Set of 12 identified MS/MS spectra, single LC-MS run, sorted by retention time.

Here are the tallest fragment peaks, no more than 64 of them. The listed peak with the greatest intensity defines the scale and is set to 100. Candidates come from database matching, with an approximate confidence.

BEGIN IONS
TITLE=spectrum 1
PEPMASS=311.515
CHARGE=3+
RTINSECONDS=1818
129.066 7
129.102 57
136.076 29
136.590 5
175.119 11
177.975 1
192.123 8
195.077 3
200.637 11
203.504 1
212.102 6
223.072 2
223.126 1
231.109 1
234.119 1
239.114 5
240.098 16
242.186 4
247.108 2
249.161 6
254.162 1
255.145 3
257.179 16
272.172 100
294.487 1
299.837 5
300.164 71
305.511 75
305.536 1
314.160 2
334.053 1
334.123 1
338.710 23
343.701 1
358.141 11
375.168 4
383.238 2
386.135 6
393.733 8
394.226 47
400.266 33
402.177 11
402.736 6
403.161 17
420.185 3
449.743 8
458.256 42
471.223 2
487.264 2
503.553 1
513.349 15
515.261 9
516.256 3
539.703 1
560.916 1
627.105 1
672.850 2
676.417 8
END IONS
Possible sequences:
1. QQYLKPR, 0.99
Calculated monoisotopic mass: 931.5240 Da; Explained intensity: 63%; Source protein: Pre-mRNA-splicing factor ATP-dependent RNA helicase-like protein cdc28 (cdc28, Q10752)
Annotation: imm Y (136.076); y2++ (136.590); y1 (175.119); y3-NH3++ (192.123); y3++ (200.637); b2-H2O (239.114); b2-NH3 (240.098); internal LK (242.186); y2-H2O (254.162); y2-NH3 (255.145); y4++ (257.179); y2 (272.172); precursor-H2O+++ (305.511); y5++ (338.710); y3-NH3 (383.238); y6-NH3++ (394.226); y3 (400.266); b3-H2O (402.177); y6++ (402.736); b3-NH3 (403.161); b3 (420.185); y4 (513.349); b4-H2O (515.261); y5 (676.417)

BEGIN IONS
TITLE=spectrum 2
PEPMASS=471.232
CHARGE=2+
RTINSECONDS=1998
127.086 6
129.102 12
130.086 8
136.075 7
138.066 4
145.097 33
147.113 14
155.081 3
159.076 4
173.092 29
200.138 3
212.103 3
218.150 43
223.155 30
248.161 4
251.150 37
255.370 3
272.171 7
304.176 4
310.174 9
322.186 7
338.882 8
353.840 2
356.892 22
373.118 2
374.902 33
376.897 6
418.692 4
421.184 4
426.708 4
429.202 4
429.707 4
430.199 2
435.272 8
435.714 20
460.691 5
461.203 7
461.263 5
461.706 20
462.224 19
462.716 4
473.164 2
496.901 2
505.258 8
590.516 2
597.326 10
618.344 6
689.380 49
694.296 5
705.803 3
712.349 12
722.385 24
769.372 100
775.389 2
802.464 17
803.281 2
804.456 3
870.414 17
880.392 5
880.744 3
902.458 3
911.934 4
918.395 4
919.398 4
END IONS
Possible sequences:
1. ATGDSSIYK, 0.99
Calculated monoisotopic mass: 940.4502 Da; Explained intensity: 41%; Source protein: Elongator complex protein 1 (elp1, O59704)
Annotation: y1-H2O (129.102); y1-NH3 (130.086); imm Y (136.075); a2 (145.097); y1 (147.113); b2-H2O (155.081); b2 (173.092); b3-H2O (212.103); y2 (310.174); y8-H2O++ (426.708); y8++ (435.714); precursor-H2O++ (462.224); precursor-NH3++ (462.716); y5 (597.326); y6 (712.349); y7 (769.372); y8 (870.414)

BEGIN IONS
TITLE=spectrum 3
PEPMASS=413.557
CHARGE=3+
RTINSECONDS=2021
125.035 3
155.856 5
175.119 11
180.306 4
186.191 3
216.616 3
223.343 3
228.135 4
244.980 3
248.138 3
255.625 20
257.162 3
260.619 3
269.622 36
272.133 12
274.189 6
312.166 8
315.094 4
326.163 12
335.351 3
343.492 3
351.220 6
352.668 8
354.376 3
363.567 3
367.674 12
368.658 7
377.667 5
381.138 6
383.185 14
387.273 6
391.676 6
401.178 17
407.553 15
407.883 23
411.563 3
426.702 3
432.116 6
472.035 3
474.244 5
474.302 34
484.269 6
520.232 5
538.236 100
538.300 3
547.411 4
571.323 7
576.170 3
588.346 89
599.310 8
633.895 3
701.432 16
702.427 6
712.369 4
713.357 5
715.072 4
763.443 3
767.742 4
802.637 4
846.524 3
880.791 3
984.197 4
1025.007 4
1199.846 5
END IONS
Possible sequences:
1. RDEHINSLVR, 0.99
Calculated monoisotopic mass: 1237.6527 Da; Explained intensity: 69%; Source protein: Large ribosomal subunit protein uL30C (rpl701, O60143)
Annotation: y1 (175.119); internal IN (228.135); y2-NH3 (257.162); b4-H2O++ (260.619); b4++ (269.622); b2 (272.133); y2 (274.189); b5++ (326.163); y6++ (351.220); b6++ (383.185); y3 (387.273); b3 (401.178); precursor-H2O+++ (407.553); precursor-NH3+++ (407.883); b7++ (426.702); b8-H2O++ (474.244); y4 (474.302); y8++ (484.269); b4-H2O (520.232); b4 (538.236); y5-NH3 (571.323); y5 (588.346); y6 (701.432)

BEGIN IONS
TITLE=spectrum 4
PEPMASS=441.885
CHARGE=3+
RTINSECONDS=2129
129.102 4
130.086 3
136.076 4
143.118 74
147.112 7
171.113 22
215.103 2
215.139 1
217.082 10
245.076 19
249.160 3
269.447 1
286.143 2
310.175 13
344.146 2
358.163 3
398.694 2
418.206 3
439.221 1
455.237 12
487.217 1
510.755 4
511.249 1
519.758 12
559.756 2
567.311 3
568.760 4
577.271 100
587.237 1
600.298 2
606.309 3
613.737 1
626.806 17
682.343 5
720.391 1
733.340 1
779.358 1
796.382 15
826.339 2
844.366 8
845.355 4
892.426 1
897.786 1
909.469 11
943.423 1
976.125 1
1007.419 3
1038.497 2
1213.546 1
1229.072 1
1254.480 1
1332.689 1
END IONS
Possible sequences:
1. AVDELNDKEYK, 0.99
Calculated monoisotopic mass: 1322.6354 Da; Explained intensity: 89%; Source protein: Polyadenylate-binding protein, cytoplasmic and nuclear (pab1, P31209)
Annotation: y1-H2O (129.102); y1-NH3 (130.086); imm Y (136.076); a2 (143.118); y1 (147.112); b2 (171.113); internal VD (215.103); internal DE-CO (217.082); internal DE (245.076); b3 (286.143); y2 (310.175); internal VDE (344.146); internal DEL (358.163); y6++ (398.694); y10+++ (418.206); y3 (439.221); y7++ (455.237); internal NDKE (487.217); y8-H2O++ (510.755); y8-NH3++ (511.249); y8++ (519.758); y4 (567.311); y9-NH3++ (568.760); y9++ (577.271); y10++ (626.806); y5 (682.343); y6-NH3 (779.358); y6 (796.382); y7 (909.469)

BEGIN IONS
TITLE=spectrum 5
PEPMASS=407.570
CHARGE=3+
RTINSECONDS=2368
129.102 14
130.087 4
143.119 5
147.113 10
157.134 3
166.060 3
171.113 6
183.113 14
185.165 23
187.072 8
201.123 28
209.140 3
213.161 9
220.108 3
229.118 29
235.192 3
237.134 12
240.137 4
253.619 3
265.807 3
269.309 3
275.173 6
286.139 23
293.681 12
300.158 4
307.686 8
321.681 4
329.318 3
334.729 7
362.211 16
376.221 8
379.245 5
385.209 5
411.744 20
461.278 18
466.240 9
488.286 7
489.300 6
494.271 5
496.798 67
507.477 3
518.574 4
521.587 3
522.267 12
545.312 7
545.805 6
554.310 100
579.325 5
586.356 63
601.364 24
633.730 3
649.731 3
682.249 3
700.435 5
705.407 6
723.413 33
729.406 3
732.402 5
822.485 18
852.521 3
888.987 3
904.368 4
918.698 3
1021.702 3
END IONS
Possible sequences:
1. LDAVVHPITQK, 0.99
Calculated monoisotopic mass: 1219.6925 Da; Explained intensity: 74%; Source protein: Endoplasmic reticulum chaperone BiP (bip1, P36604)
Annotation: y1-H2O (129.102); y1-NH3 (130.087); internal AV-CO (143.119); y1 (147.113); internal AV (171.113); internal DA (187.072); a2 (201.123); internal VH-CO (209.140); b2 (229.118); internal VH (237.134); y2 (275.173); internal DAV (286.139); y5++ (293.681); b3 (300.158); y6++ (362.211); y3 (376.221); internal DAVV (385.209); y7++ (411.744); y8++ (461.278); y9-NH3++ (488.286); y4 (489.300); y9++ (496.798); y10-H2O++ (545.312); y10-NH3++ (545.805); y10++ (554.310); y5 (586.356); y6-H2O (705.407); y6 (723.413); b7 (732.402); y7 (822.485)

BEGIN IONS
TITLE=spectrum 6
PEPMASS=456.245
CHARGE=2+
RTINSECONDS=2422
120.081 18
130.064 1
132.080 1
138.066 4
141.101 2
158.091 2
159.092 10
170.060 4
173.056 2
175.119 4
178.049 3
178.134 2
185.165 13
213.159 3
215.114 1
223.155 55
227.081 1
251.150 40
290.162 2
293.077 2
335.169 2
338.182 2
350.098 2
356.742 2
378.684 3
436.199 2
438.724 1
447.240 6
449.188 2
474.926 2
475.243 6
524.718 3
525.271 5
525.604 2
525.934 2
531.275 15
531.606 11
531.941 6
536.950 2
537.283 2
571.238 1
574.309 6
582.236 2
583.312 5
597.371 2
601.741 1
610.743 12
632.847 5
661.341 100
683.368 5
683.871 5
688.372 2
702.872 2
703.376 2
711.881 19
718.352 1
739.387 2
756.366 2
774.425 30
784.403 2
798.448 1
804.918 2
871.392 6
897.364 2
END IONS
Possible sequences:
1. HISVGWGR, 0.99
Calculated monoisotopic mass: 910.4773 Da; Explained intensity: 57%; Source protein: Elongator complex protein 1 (elp1, O59704)
Annotation: y1-NH3 (158.091); imm W (159.092); y1 (175.119); y2-NH3 (215.114); a2 (223.155); b2 (251.150); b3 (338.182); precursor-H2O++ (447.240); y4 (475.243); y5 (574.309); y6 (661.341); y7 (774.425)

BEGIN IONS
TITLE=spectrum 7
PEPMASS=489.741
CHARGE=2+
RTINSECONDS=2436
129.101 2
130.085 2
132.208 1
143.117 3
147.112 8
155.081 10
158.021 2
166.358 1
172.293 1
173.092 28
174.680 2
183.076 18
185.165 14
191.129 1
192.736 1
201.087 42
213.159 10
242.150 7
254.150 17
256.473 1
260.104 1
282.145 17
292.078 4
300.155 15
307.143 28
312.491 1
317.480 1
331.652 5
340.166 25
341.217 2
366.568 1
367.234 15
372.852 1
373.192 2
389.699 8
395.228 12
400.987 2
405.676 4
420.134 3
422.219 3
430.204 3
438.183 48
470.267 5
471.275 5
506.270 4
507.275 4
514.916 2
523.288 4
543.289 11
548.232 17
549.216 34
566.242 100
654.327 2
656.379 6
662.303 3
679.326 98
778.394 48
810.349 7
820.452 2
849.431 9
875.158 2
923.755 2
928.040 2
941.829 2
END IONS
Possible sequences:
1. EAVIQMC(cam)K, 0.99
Calculated monoisotopic mass: 977.4674 Da; Explained intensity: 83%; Source protein: Elongator complex protein 1 (elp1, O59704)
Annotation: y1-H2O (129.101); y1-NH3 (130.085); y1 (147.112); a2 (173.092); b2-H2O (183.076); internal VI-CO (185.165); b2 (201.087); internal VI (213.159); internal IQ (242.150); internal QM (260.104); b3-H2O (282.145); internal MC(cam) (292.078); b3 (300.155); y2 (307.143); y5-NH3++ (331.652); y5++ (340.166); internal VIQ (341.217); internal IQM (373.192); y6++ (389.699); b4-H2O (395.228); internal QMC(cam) (420.134); y3 (438.183); b5-H2O (523.288); y4-H2O (548.232); y4-NH3 (549.216); y4 (566.242); b6-H2O (654.327); y5-NH3 (662.303); y5 (679.326); y6 (778.394); y7 (849.431)

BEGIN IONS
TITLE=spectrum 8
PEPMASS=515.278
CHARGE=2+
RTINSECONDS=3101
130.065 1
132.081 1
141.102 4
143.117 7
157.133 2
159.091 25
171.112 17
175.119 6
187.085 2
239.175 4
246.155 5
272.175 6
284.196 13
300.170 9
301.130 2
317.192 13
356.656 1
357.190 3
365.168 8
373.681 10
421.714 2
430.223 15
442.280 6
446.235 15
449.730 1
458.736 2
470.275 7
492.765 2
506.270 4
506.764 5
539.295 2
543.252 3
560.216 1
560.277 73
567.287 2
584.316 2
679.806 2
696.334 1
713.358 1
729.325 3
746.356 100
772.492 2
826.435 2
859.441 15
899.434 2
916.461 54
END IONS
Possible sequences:
1. LGLWNEAAR, 0.99
Calculated monoisotopic mass: 1028.5403 Da; Explained intensity: 95%; Source protein: Pre-mRNA-splicing factor cwf3 (cwf3, Q9P7R9)
Annotation: a2 (143.117); imm W (159.091); b2 (171.112); y1 (175.119); y2 (246.155); internal LW-CO (272.175); b3 (284.196); internal LW (300.170); internal WN (301.130); y3 (317.192); internal GLW (357.190); y6-NH3++ (365.168); y6++ (373.681); y7-NH3++ (421.714); y7++ (430.223); a4 (442.280); y4 (446.235); y8-H2O++ (449.730); y8++ (458.736); b4 (470.275); precursor-H2O++ (506.270); precursor-NH3++ (506.764); y5-NH3 (543.252); y5 (560.277); b5-NH3 (567.287); b5 (584.316); b6-NH3 (696.334); b6 (713.358); y6-NH3 (729.325); y6 (746.356); y7 (859.441); y8-NH3 (899.434); y8 (916.461)

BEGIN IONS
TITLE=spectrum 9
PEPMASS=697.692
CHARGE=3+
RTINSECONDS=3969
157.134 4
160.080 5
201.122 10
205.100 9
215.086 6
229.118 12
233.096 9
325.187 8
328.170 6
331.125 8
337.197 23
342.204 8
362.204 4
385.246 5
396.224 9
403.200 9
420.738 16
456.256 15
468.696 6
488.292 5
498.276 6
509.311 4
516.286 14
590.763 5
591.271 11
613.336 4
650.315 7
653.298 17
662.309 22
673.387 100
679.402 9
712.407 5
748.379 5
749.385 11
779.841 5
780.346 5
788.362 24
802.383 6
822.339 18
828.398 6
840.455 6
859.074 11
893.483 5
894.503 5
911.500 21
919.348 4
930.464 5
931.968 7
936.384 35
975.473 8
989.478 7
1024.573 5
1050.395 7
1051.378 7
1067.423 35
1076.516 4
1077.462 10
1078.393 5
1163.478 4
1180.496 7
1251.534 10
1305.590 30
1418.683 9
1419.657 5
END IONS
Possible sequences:
1. LDLMAHFFTNDIPTSLQK, 0.90
Calculated monoisotopic mass: 2090.0507 Da; Explained intensity: 35%; Source protein: Pre-mRNA-splicing factor prp12 (prp12, Q9UTT2)
Annotation: a2 (201.122); b2 (229.118); internal TND (331.125); y6++ (337.197); b3 (342.204); b11++ (653.298); y6 (673.387); b7 (828.398); y16++ (931.968); b8 (975.473); y17++ (989.478); b9 (1076.516); b11 (1305.590); b12 (1418.683)

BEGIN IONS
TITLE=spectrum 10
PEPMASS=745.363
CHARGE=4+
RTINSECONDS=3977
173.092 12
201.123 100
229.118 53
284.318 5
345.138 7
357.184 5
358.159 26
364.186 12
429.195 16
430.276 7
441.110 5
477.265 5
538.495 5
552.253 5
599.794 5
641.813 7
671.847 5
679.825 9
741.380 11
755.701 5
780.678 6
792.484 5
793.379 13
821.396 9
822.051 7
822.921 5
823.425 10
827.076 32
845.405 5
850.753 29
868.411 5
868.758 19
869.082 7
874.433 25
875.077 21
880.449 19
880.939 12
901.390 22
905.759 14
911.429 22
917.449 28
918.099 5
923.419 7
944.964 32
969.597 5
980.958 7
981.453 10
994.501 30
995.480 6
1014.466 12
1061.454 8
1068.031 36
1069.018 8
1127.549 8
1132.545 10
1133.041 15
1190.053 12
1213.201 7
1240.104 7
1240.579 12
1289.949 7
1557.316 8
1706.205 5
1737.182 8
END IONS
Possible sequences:
1. DLEAATNEFVEDYSSKFSSEELALRK, 0.90
Calculated monoisotopic mass: 2977.4193 Da; Explained intensity: 57%; Source protein: Pre-mRNA-splicing factor ATP-dependent RNA helicase-like protein cdc28 (cdc28, Q10752)
Annotation: internal AT (173.092); a2 (201.123); b2 (229.118); internal TNE (345.138); b3 (358.159); b4 (429.195); y20+++ (793.379); y14++ (822.921); y14++ 13C (823.425); y21+++ (827.076); y22+++ (850.753); y23+++ (874.433); y15++ (880.449); y24+++ (917.449); y16++ (944.964); y17++ (994.501); y18++ (1068.031); y19++ (1132.545); y19++ 13C (1133.041); y21++ (1240.104)

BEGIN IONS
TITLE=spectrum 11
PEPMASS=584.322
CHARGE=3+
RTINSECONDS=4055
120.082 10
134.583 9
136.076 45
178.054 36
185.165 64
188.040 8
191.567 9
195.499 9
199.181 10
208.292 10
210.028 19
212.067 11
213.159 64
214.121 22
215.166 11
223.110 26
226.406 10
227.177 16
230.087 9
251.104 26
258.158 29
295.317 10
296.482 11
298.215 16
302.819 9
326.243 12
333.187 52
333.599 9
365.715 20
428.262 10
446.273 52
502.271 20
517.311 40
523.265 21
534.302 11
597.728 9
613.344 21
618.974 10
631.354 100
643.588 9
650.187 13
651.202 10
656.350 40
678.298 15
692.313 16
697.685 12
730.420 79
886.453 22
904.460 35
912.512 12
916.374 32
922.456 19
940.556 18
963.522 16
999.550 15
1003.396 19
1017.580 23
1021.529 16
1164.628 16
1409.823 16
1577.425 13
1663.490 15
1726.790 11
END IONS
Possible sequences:
1. VILTC(cam)FSTVVNALGTR, 0.99
Calculated monoisotopic mass: 1749.9447 Da; Explained intensity: 52%; Source protein: U2 snRNP component prp10 (prp10, Q10178)
Annotation: imm F (120.082); a2 (185.165); internal IL-CO (199.181); b2 (213.159); internal IL (227.177); y2-H2O (258.158); b3 (326.243); y3 (333.187); y7++ (365.715); y4-H2O (428.262); y4 (446.273); y5 (517.311); y6-H2O (613.344); y6 (631.354); y7 (730.420); b8-H2O (904.460); y9-H2O (912.512); b8 (922.456); y10-H2O (999.550); y10 (1017.580); b9 (1021.529); y11 (1164.628)

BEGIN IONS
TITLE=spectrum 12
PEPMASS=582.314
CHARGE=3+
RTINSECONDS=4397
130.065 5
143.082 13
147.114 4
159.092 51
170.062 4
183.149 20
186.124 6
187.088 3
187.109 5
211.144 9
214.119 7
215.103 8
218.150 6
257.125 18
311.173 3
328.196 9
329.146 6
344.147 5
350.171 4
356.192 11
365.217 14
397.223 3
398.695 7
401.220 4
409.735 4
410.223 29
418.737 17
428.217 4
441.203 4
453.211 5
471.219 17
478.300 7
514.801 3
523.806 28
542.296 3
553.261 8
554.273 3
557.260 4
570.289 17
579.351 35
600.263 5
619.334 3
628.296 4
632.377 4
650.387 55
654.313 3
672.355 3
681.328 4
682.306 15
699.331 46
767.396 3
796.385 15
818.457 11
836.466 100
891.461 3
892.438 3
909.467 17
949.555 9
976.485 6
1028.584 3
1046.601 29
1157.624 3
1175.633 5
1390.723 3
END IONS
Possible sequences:
1. AANVDVEPIWATIFAK, 0.99
Calculated monoisotopic mass: 1743.9196 Da; Explained intensity: 89%
Annotation: b2 (143.082); y1 (147.114); imm W (159.092); internal PI-CO (183.149); internal NV-CO (186.124); internal VD-CO (187.109); internal PI (211.144); internal NV (214.119); internal VD (215.103); y2 (218.150); b3 (257.125); a4 (328.196); internal NVD (329.146); internal DVE (344.147); b4 (356.192); y3 (365.217); internal PIW (397.223); y7-H2O++ (409.735); y7-NH3++ (410.223); y7++ (418.737); internal NVDV (428.217); b5-H2O (453.211); b5 (471.219); y4 (478.300); y9-H2O++ (514.801); y9++ (523.806); a6 (542.296); b6-NH3 (553.261); b6 (570.289); y5 (579.351); y6-H2O (632.377); y6 (650.387); b7-NH3 (682.306); b7 (699.331); b8 (796.385); y7-H2O (818.457); y7 (836.466); b9-H2O (891.461); b9-NH3 (892.438); b9 (909.467); y8 (949.555); y9-H2O (1028.584); y9 (1046.601)

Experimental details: Sample: Schizosaccharomyces pombe. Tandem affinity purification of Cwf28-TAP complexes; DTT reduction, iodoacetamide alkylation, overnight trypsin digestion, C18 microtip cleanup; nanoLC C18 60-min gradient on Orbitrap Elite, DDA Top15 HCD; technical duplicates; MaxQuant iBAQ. Sample details: strain: h- cwf28-TAP::KanMX4; genotype: Cwf28 C-terminally TAP-tagged; material: tandem affinity purification eluate from cells; treatment: bait: Cwf28-TAP; medium: YE + 5S, 32 °C; extract: tandem affinity purification, tryptic digest. Digestion protease: trypsin. The mass spectrometer used was LTQ Orbitrap Elite, with HCD as the fragmentation method.